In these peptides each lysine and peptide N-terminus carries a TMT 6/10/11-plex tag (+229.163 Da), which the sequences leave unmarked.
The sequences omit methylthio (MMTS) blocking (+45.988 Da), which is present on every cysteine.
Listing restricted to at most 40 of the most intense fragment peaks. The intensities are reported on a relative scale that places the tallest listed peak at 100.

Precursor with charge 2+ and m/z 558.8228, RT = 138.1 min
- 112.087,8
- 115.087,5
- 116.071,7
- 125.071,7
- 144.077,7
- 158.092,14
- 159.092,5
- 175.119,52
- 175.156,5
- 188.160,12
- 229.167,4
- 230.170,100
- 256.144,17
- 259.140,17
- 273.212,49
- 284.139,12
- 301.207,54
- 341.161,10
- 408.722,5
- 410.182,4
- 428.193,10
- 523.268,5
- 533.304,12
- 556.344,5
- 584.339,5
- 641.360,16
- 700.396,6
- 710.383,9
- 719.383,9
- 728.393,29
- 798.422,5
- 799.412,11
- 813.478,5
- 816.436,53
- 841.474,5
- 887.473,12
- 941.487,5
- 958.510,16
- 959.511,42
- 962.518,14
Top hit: APWGSLTR [very strong, 99%]
Backbone bonds with an ion: 7 of 7
Protein: Cytochrome c oxidase subunit 4 isoform 1, mitochondrial (COX4I1, Q9TTT8)
Residues: 68-75
Protein's organism: Oryctolagus cuniculus
Residues the ladder does not order: none
Matched peaks: 112.087 -> R-NH3 immonium; 158.092 -> y1-NH3; 159.092 -> W immonium; 175.119 -> y1; 230.170 -> cleaved tag; 256.144 -> internal PW-CO; 259.140 -> y2-NH3; 273.212 -> a1; 284.139 -> internal PW; 301.207 -> b1; 341.161 -> internal PWG; 408.722 -> y7^2; 428.193 -> internal PWGS; 533.304 -> y5; 556.344 -> a3; 584.339 -> b3; 641.360 -> b4; 700.396 -> a5; 710.383 -> b5-H2O; 719.383 -> y6; 728.393 -> b5; 798.422 -> y7-H2O; 799.412 -> y7-NH3; 813.478 -> a6; 816.436 -> y7; 841.474 -> b6

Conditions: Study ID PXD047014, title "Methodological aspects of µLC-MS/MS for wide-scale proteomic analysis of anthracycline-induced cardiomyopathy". The biological material was derived from Oryctolagus cuniculus. The sample: strain: New Zealand White; material: left ventricular myocardium; tmt channels: daunorubicin-treated and saline control, 3 animals each. The peptides come from proteins digested with trypsin. Acquisition: HCD on Q Exactive.